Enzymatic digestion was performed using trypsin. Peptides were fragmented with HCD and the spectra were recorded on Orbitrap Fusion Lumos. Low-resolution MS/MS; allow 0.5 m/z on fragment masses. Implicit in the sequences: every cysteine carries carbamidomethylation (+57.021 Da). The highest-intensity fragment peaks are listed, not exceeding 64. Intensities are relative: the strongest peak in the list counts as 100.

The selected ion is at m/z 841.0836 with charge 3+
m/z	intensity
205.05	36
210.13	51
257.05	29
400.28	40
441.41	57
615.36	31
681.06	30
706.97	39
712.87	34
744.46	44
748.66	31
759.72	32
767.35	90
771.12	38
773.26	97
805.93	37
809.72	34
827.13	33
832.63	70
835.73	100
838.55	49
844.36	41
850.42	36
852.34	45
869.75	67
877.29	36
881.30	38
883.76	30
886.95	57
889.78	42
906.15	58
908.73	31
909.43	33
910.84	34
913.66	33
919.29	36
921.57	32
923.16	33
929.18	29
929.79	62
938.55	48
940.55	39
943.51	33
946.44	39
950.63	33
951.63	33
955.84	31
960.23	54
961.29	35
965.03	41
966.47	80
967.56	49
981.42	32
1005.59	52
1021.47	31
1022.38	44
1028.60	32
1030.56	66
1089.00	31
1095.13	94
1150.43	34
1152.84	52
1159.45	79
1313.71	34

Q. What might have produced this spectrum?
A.
- GFQEQDFEKVGDFIHEGVQIAK | 0.99

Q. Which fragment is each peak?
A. 205.05 (b2) | 615.36 (y6) | 706.97 (y13^2) | 744.46 (y7) | 771.12 (y14^2) | 773.26 (y20^3) | 835.73 (y15^2) | 852.34 (b7) | 881.30 (y8) | 889.78 (b15^2) | 909.43 (y16^2) | 966.47 (y17^2) | 981.42 (b8) | 1030.56 (y18^2) | 1095.13 (y19^2) | 1152.84 (b20^2) | 1159.45 (y20^2) | 1313.71 (y12)

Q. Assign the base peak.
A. mz=835.73; ion=y15^2; description=the last 15 residues (EKVGDFIHEGVQIAK), charge 2+

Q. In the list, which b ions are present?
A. b2, b7, b8, b15 and b20.

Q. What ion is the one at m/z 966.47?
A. m/z 966.47 is identified as y17^2, representing the last 17 residues (DFEKVGDFIHEGVQIAK), charge 2+.